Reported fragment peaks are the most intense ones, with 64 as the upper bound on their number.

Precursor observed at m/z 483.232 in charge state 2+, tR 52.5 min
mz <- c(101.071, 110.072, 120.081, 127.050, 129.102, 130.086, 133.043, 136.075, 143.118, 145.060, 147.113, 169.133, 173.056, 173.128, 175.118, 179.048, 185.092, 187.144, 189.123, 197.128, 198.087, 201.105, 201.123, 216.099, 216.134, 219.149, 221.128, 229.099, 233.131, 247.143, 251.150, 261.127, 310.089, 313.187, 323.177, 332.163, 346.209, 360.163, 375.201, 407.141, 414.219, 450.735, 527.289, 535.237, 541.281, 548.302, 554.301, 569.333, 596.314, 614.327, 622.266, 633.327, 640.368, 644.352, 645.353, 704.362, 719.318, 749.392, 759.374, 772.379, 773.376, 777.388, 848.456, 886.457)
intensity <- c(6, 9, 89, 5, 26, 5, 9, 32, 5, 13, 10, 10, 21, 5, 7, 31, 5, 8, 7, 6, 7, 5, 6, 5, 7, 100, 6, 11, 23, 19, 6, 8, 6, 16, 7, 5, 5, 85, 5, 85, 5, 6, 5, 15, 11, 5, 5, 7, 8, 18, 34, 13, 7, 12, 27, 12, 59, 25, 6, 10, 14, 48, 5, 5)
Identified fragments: 179.05 (y1 +C(cam)) | 310.09 (y2 +M) | 407.14 (y3 +P) | 535.24 (y4 +K) | 622.27 (y5 +S) | 719.32 (y6 +P) | 360.16 (y6++) | 247.14 (b2 +FV) | 219.15 (a2) | 169.13 (internal VP-CO) | 185.09 (internal PS) | 197.13 (internal VP) | 201.11 (internal PM-CO) | 216.13 (internal SK) | 229.10 (internal PM) | 313.19 (internal PSK) | 541.28 (internal PSKPM) | 120.08 (immonium F) | 133.04 (immonium C(cam))
Candidate peptides:
1. FVPSKPMC(cam) - 99%
Modified residues: carbamidomethylation on C8; Elemental formula: C43H68N10O11S2; Calculated mass: 964.4510 Da; Share of listed intensity explained: 55%; Cleavage: one end was not made by the enzyme; Residues whose order the peaks leave open: F1-V2

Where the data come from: Enzyme used for proteolysis: trypsin. Fragmentation mode: HCD.